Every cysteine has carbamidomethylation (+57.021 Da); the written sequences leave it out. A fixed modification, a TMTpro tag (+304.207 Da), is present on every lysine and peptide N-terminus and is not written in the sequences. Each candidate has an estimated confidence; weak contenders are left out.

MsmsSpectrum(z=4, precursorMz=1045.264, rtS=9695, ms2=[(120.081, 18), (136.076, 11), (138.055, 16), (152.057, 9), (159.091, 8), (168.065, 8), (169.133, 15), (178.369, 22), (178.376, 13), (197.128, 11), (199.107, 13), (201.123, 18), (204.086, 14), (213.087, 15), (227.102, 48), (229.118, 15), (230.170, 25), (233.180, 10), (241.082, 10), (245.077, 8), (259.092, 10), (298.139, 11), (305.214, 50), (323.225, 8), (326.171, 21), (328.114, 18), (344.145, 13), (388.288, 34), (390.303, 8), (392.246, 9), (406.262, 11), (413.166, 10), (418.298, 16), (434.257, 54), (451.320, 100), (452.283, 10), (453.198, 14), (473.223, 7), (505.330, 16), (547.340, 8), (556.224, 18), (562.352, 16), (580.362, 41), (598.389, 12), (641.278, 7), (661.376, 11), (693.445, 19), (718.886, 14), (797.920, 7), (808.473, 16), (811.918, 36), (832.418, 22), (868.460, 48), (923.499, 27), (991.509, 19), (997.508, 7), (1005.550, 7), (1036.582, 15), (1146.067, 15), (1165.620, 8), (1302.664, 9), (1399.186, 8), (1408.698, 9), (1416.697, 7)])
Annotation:
- 451.32: y1
- 434.26: b1
- 305.21: whole tag
- 868.46: b10^2
- 580.36: y2
- 811.92: b9^2
- 923.50: y5
- 832.42: b4
- 326.17: internal PVE
- 693.45: y3
- 556.22: internal PVEDD
- 201.12: internal VE-28
- 562.35: y2-18
- 808.47: y4
- 229.12: internal VE
- 1146.07: b15^2
- 1036.58: y6
- 169.13: internal PV-28
- 718.89: b7^2
- 344.15: internal VED
- 197.13: internal PV
- 406.26: a1
- 661.38: b6^2
- 1408.70: b20-98^2
- 1165.62: y7
- 245.08: internal ED
- 159.09: immonium W
Proposed peptide: EPWDGKDGELPVEDDIDLS(ph)DVELDDLEK
Match confidence: high, 99%
Modifications: phosphorylation on S19
Theoretical neutral mass: 4177.0337 Da
Explained intensity: 56%
Bond coverage: 14 of 27
Source protein: Protein disulfide-isomerase A6 (Pdia6, Q922R8)
Precursor neutral mass: 4177.027 Da

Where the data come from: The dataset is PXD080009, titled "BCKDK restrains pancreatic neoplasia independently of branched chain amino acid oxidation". Derived from Mus musculus. Recorded for this sample: material: pancreas tissue; extract: phosphopeptide enrichment (Fe-NTA). Digestion protease: trypsin. The instrument was Orbitrap Fusion Lumos, and the fragmentation method was HCD.